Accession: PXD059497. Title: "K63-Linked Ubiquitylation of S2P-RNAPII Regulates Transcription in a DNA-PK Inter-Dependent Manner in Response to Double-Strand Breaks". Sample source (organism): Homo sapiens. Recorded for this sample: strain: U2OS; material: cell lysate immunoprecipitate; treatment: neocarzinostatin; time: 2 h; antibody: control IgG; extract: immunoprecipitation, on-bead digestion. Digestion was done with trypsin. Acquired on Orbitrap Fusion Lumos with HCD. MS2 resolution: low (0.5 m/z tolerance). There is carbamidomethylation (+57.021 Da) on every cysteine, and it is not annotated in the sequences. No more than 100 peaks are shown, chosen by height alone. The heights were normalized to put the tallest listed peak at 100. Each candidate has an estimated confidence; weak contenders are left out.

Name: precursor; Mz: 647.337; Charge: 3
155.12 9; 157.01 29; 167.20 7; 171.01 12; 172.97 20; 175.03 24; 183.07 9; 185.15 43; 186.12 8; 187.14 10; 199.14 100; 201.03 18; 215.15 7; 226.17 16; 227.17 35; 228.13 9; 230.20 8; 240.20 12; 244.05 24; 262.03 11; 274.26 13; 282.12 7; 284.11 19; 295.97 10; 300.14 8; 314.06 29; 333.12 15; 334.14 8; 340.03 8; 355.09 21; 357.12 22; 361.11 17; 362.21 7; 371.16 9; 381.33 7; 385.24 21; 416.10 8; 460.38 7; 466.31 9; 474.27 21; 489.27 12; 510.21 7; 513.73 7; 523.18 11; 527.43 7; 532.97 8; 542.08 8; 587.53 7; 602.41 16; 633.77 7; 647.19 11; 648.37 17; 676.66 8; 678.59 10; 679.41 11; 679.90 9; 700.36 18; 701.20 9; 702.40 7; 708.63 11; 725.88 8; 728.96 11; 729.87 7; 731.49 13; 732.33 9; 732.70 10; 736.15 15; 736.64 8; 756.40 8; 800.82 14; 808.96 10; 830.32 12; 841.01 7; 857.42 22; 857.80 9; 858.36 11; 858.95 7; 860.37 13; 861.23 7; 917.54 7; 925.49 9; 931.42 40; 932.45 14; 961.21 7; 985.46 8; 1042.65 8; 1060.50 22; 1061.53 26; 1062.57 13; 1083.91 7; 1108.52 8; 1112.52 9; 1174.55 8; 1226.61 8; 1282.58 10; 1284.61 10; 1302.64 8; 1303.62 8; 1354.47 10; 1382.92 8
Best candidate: SPEAVGPELEAEEKLSVR
Conf.: 0.99
Modifications: none
Theoretical neutral mass: 1938.9898 Da
Share of listed intensity explained: 28%
Cleavages seen: 16 of 17
Protein: PWWP domain-containing protein 2A (PWWP2A, Q96N64)
Location: 81-98
Species: Homo sapiens
Neutral mass: 1938.989 Da
Assignments: b2 185.15 | y8 931.42 | b3 314.06 | a2 or y1-H2O 157.01 | y1 175.03 | y9 1060.50 | b4 385.24 | y4 474.27 | y12(2+) 700.36 | y3 361.11 | y5 602.41 | y8 M+1 932.45 | y6 731.49 | y2 274.26 | y7 860.37 | b6-H2O 523.18 | y13(2+) 728.96 | y11 1302.64 | y10(2+) 587.53 | y7 M+1 861.23